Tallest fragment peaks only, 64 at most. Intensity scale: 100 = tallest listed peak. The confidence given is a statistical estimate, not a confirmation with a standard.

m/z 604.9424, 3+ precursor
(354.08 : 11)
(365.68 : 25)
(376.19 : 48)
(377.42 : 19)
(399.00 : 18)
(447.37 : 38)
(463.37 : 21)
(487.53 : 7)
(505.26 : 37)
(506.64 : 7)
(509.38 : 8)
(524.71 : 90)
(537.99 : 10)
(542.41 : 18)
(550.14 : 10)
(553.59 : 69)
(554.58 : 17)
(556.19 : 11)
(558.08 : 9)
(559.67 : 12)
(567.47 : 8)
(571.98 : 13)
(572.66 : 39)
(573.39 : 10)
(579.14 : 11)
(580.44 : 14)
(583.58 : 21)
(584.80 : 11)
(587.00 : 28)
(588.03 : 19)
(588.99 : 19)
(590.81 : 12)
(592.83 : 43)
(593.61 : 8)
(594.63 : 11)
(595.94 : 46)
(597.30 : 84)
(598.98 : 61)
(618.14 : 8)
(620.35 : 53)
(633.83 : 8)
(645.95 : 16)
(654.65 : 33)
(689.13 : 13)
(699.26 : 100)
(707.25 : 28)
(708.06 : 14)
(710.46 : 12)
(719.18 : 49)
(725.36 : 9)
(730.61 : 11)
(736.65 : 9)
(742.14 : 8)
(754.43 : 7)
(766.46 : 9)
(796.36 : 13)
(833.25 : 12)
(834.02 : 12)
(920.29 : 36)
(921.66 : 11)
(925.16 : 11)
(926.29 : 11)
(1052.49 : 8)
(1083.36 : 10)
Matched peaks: 376.19 [y1 +K[+229.1629]], 505.26 [y2 +E], 620.35 [y3 +D], 707.25 [y4 +S], 354.08 [y4(2+)], 447.37 [y5(2+) +W], 920.29 [b6], 553.59 [b7(2+) +W], 597.30 [b8(2+) +S], 654.65 [b9(2+) +D], 719.18 [b10(2+) +E], 598.98 [precursor-H2O(3+)], 708.06 [y4 13C]
Putative peptide: [+229.1629]-ENDC[+57.0215]GDWSDEK[+229.1629] (0.99)
Modified residues: a TMT 6/10/11-plex tag on the N-terminus, carbamidomethylation on C4 and a TMT 6/10/11-plex tag on K11
Molecular formula: C69[13C]8H115N17[15N]2O29S
Calculated mass: 1811.8038 Da
Precursor error: +0.9 ppm
Matched intensity: 39%
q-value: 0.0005
Observed mass: 1811.805 Da

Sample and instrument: Organisms in this study: Homo sapiens and Mus musculus. Experimental condition: material: hippocampus; tmt channels: Ubqln2 knockout and wild type littermates mixed; method: TMT10-plex SPS-MS3, Orbitrap Fusion; fraction: 4. Protease: trypsin. The data were collected using CID fragmentation. Fragment tolerance: 0.5 m/z.